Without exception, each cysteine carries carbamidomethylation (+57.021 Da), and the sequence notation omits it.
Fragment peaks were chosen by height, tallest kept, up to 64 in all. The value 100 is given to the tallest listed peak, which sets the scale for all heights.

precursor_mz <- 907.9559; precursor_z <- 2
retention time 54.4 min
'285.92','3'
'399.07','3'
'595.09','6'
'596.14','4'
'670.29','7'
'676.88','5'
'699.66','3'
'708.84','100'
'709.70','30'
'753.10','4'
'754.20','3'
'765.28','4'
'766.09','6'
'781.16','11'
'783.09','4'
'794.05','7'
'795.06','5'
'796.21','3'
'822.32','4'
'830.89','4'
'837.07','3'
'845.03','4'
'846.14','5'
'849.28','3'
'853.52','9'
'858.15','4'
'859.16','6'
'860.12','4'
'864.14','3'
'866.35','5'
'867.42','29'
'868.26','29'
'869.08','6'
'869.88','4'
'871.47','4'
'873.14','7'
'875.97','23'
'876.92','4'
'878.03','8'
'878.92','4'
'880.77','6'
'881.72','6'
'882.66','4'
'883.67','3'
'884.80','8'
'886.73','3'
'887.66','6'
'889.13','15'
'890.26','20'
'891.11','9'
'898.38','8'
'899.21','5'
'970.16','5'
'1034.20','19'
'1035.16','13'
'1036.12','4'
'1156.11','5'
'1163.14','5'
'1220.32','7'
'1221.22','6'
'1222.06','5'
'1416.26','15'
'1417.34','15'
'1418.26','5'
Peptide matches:
1. GDLLPVGEPALM[Oxidation]M[Oxidation]SPQK, probability 99%
Calculated monoisotopic mass: 1813.8954 Da; Bonds covered: 7 of 16
Peaks accounted for:
mz,ion
285.92,b3
399.07,b4
595.09,b6
708.84,y13^2
753.10,y6
765.28,y14^2
781.16,b8
849.28,y7-NH3
866.35,y7
878.03,b9
878.92,b9 13C
1034.20,y9
1035.16,y9 13C
1220.32,y11
1221.22,y11 13C
1416.26,y13
1417.34,y13 13C

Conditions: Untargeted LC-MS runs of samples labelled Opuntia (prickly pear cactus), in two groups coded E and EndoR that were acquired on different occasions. Digestion: trypsin. The method of fragmentation was CID. Fragment masses are of low resolution, good to about 0.5 m/z.